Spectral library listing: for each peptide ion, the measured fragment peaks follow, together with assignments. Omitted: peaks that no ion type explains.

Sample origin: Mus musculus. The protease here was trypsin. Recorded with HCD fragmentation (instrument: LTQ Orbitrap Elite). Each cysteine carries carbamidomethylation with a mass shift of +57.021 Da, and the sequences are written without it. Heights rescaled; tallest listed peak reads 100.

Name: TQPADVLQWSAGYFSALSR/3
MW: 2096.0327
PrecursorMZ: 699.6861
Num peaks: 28
120.080 42 immonium F
136.075 52 immonium Y
159.091 68 immonium W
173.128 10 int(LS-CO)
175.119 18 y1
185.128 13 int(AL)
201.123 13 int(LS)
212.103 9 b2-H2O
213.086 9 b2-NH3
230.113 59 b2
242.150 16 int(LQ)
284.124 19 int(PAD)
383.191 21 int(PADV)
446.269 13 y4
533.302 34 y5
612.298 27 b6
624.331 27 int(PADVLQ)
680.368 55 y6
707.374 12 b7-H2O
843.431 29 y7
853.437 32 b8
900.456 100 y8
925.953 10 y17-NH3^2
934.466 10 y17^2
934.966 13 y17^2 M+1
971.489 66 y9
1058.519 55 y10
1244.601 36 y11
ID confidence: secure, 99%

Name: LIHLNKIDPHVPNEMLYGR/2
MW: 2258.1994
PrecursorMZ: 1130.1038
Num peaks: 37
175.119 6 y1
223.155 3 int(IH-CO)
232.139 4 y2
235.119 2 int(PH)
251.151 9 int(IH)
346.224 5 b3-H2O
364.234 42 b3
365.192 3 int(HLN)
449.324 4 a4
477.319 12 b4
493.289 3 int(HLNK)
508.285 2 y4
591.363 8 b5
639.331 6 y5
656.827 2 y11^2
719.458 7 b6
814.530 8 b7-H2O
832.539 7 b7
930.538 5 b8-NH3
947.564 46 b8
962.440 3 y8-NH3
979.466 42 y8
1017.024 8 y17^2
1078.536 5 y9
1121.591 12 precursor-NH3^2
1163.650 3 b10-H2O
1181.690 3 b10
1215.592 3 y10
1280.737 15 b11
1295.624 5 y11-NH3
1312.642 100 y11
1427.674 13 y12
1540.743 7 y13
1541.746 9 y13 M+1
1668.833 3 y14
1782.885 6 y15
1896.013 3 y16
ID confidence: secure, 99%

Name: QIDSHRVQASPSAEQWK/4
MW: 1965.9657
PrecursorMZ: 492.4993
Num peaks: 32
129.102 53 y1-H2O
130.086 16 y1-NH3
147.113 34 y1
157.097 17 int(SP-CO)
159.092 30 immonium W
185.092 13 int(SP)
214.155 33 a2
258.109 13 int(EQ)
316.166 22 y2-NH3
333.192 53 y2
423.211 45 y7^2
444.226 40 y3-NH3
461.249 29 y3
473.746 36 b8-H2O^2
474.240 100 b8-NH3^2
482.751 16 b8^2
483.253 18 b8^2 M+1
509.264 43 b9-H2O^2
509.760 68 b9-NH3^2
518.270 32 b9^2
552.781 74 b10-H2O^2
553.276 97 b10-NH3^2
561.786 50 b10^2
572.282 30 y4-H2O
590.293 52 y4
644.823 35 b12-H2O^2
645.323 38 b12-H2O^2 M+1
653.831 14 b12^2
661.330 68 y5
748.364 66 y6
827.403 15 y7-H2O
845.414 43 y7
ID confidence: secure, 99%